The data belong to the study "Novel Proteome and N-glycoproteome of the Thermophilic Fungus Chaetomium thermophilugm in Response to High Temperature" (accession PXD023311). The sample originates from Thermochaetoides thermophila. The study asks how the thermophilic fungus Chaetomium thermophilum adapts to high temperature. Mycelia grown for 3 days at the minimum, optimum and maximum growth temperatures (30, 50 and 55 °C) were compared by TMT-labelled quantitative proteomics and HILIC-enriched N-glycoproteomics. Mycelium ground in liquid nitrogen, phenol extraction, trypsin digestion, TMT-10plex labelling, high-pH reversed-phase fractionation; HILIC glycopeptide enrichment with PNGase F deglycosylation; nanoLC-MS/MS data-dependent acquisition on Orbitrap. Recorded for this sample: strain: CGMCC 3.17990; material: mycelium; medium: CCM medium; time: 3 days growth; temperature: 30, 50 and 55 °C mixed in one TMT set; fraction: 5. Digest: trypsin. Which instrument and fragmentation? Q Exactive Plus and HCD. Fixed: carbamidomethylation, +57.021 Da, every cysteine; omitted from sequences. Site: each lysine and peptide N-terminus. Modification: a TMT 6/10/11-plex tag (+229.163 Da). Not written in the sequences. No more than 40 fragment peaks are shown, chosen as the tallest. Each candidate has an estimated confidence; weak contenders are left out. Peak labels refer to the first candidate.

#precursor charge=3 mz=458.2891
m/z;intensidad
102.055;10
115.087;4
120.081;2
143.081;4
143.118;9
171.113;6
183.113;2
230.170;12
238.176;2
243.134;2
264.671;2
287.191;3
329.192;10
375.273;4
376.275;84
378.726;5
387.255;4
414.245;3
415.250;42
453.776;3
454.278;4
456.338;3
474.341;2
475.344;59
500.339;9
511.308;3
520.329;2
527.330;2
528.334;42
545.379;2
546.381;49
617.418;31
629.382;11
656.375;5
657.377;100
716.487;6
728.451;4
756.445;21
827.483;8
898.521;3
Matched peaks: {"y1 +K": 376.275, "y2 +V": 475.344, "y2²⁺": 238.176, "y3 +A": 546.381, "y4 +A": 617.418, "y5 +V": 716.487, "b1 +G": 287.191, "b2 +Q": 415.250, "b3 +L": 528.334, "b4 +E": 657.377, "b5 +V": 756.445, "b6 +A": 827.483, "b7 +A": 898.521, "b3-NH3": 511.308, "a2": 387.255, "a3": 500.339, "a4": 629.382, "a5": 728.451, "internal AA-CO": 115.087, "internal AA": 143.081, "internal VA-CO": 143.118, "internal VA": 171.113, "internal LE": 243.134, "imm E": 102.055, "tag ion": 230.170}
Best match: GQLEVAAVK (prob. 99%)
Theoretical neutral mass: 1371.8491 Da
Explained intensity: 91%
Bonds covered: 8 of 8
Taxon: Chaetomium thermophilum